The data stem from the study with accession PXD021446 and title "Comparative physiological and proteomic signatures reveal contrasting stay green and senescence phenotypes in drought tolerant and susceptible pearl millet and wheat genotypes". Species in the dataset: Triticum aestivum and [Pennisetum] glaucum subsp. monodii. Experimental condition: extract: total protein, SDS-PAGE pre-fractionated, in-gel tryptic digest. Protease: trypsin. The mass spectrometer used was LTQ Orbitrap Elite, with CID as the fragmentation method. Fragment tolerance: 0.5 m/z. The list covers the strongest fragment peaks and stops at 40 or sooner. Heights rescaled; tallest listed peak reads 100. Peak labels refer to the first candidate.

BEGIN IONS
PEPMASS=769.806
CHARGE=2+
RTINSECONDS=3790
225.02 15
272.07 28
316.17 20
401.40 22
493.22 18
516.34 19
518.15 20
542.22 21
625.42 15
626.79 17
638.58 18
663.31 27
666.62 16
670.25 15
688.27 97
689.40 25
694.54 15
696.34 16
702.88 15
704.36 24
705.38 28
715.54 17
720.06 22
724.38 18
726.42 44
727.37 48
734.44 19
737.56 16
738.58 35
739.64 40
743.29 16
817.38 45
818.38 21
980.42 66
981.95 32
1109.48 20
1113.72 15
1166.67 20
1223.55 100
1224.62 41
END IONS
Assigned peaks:
ion	m/z
y2	272.07
y3	401.40
y4	516.34
y6	688.27
y7	817.38
y8	980.42
y9	1109.48
y11	1223.55
b2	316.17
y6-H2O	670.25
b5-NH3	542.22
b6-H2O	704.36
y6 isotope	689.40
y7 isotope	818.38
y11 isotope	1224.62
Plausible peptides:
#1 WEGGEYEGDDEPR: secure
Molecular formula: C65H87N17O27
Calculated monoisotopic mass: 1537.5957 Da
Share of listed intensity explained: 50%
Observed mass: 1537.597 Da